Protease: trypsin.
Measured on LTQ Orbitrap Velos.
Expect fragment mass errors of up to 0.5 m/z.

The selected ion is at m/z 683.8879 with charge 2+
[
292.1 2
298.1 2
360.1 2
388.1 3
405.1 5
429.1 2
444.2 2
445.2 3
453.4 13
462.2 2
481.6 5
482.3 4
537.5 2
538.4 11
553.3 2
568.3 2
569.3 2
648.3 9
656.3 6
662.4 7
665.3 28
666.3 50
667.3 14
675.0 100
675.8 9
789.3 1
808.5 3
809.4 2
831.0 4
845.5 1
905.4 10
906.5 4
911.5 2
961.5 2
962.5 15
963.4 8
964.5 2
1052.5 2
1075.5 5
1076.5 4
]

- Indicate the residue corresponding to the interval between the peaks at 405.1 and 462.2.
  With a residue mass of 57.0, glycine (G) matches the gap of 57.1.

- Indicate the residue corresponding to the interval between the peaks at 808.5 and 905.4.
  A difference of 96.9 is observed; it matches proline (P), residue mass 97.1.

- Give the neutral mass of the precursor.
  1365.761 Da, calculated as (m/z − 1.00728) × 2.

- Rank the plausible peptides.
  QYIGPPSAAAIFK(+4.03) [high, 99%]

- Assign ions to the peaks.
  b2 at 292.1 | y2 at 298.1 | b3-NH3 at 388.1 | b3 at 405.1 | b4-NH3 at 445.2 | y9(2+) at 453.4 | b4 at 462.2 | y4 at 482.3 | y11(2+) at 538.4 | y5 at 553.3 | b6 at 656.3 | p-H2O(2+) at 675.0 | y8 at 808.5 | y8 M+1 at 809.4 | y9 at 905.4 | y9 M+1 at 906.5 | y10 at 962.5 | y10 M+1 at 963.4 | b11-NH3 at 1052.5 | y11 at 1075.5 | y11 M+1 at 1076.5

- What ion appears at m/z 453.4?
  Assignment for m/z 453.4: y9(2+), i.e. the last 9 residues (PPSAAAIFK), charge 2+.

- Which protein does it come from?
  Pachytene checkpoint protein 2 homolog (TRIP13, Q15645), residues 317 to 329.